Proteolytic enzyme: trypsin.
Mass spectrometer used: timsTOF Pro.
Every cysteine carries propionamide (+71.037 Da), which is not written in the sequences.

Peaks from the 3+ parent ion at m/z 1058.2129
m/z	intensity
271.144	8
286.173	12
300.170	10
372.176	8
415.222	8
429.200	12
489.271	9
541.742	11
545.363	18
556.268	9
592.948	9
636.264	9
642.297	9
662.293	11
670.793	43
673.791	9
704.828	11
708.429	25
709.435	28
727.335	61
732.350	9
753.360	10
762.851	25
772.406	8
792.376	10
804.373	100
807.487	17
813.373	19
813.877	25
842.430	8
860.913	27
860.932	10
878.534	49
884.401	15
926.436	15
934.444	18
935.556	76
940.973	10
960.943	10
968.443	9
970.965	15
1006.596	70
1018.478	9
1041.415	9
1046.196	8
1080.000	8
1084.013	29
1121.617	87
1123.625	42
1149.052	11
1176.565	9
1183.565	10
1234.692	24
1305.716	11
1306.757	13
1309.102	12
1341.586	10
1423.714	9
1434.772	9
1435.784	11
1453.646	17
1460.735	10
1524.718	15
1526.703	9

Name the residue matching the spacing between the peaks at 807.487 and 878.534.
Measured gap 71.047 versus residue mass 71.037: a match to alanine (A).

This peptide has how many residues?
29 residues in total.

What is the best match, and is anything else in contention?
1. LADLM[+15.9949]EQHQEELATIEALDAGAVYTLALK	very high

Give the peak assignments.
int(LAT) 286.17, int(EEL) 372.18, int(EALD) 429.20, b9²⁺ 541.74, y5 545.36, b11²⁺ 670.79, y6 708.43, b12²⁺ 727.34, b13²⁺ 762.85, b14-H2O²⁺ 804.37, y7 807.49, b14²⁺ 813.37, b14²⁺ isotope 813.88, b15-H2O²⁺ 860.91, y8 878.53, b16²⁺ 934.44, y9 935.56, b17-H2O²⁺ 960.94, y10 1006.60, b19²⁺ 1084.01, y11 1121.62, b22²⁺ 1183.57, y12 1234.69, y13 1305.72, y14 1434.77, y14 isotope 1435.78, b12 1453.65, b13 1524.72

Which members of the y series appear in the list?
y5, y6, y7, y8, y9, y10, y11, y12, y13 and y14.